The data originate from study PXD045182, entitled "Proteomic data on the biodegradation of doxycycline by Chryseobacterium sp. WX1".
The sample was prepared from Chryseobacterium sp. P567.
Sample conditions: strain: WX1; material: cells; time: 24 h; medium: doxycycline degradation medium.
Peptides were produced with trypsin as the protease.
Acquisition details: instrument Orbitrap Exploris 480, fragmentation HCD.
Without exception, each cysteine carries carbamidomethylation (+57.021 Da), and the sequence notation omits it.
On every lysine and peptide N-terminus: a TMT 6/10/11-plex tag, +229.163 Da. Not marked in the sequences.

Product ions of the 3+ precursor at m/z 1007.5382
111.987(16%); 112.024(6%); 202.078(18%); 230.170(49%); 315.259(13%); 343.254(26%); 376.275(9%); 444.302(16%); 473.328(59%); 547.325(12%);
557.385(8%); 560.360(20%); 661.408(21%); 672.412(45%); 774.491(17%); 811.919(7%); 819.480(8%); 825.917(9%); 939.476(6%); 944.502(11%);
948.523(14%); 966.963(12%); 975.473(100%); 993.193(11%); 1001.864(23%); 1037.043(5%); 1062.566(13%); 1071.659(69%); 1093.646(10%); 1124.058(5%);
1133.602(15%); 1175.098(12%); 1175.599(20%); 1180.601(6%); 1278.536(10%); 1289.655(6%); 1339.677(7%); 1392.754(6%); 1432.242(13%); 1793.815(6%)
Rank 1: none found
Measured neutral mass: 3019.593 Da